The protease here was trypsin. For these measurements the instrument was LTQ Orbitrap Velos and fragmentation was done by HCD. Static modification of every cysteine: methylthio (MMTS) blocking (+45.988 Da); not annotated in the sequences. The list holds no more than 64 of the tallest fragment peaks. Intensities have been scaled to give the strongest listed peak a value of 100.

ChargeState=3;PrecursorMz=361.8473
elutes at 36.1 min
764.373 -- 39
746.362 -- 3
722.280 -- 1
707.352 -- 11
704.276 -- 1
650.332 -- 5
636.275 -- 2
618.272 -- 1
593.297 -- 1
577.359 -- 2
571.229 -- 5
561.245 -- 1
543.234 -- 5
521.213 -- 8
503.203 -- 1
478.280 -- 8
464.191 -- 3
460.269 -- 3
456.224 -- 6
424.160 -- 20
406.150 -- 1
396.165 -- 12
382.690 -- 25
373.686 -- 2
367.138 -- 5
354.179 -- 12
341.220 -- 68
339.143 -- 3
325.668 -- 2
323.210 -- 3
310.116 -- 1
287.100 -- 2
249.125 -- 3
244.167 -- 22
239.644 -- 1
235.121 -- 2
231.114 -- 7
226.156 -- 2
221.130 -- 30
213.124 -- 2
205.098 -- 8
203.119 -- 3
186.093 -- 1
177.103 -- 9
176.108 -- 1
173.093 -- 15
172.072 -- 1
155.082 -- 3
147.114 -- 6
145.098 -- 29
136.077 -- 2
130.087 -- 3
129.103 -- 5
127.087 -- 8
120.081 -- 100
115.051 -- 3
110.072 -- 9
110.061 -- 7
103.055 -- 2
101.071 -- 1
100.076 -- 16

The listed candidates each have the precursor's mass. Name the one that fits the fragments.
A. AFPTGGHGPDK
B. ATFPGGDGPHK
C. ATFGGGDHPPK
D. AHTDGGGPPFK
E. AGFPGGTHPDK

Option C. Matched b and y ions by option: 1 for A, 5 for B, 13 for C, 1 for D and 1 for E.

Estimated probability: 0.99
Peak labels: imm. F = 120.081, y3 = 341.220, y8 = 764.373, int. TF-CO = 221.130, a2 = 145.098, y8++ = 382.690, y2 = 244.167, b2 = 173.093, y7++ = 354.179, y7 = 707.352, imm. H = 110.072, int. FG-CO = 177.103, y4 = 478.280, int. FG = 205.098, int. TF-H2O = 231.114, y9++ = 456.224, y1 = 147.114, y6 = 650.332, int. GGDH = 367.138, y1-H2O = 129.103, int. GG = 115.051, y3-H2O = 323.210, b2-H2O = 155.082, y4-H2O = 460.269, y8-H2O = 746.362, y1-NH3 = 130.087, int. TF = 249.125, y6++ = 325.668, int. HP = 235.121, y2-H2O = 226.156, int. GGGD = 287.100, y8-H2O++ = 373.686, y4++ = 239.644, int. GDH = 310.116, int. GGG = 172.072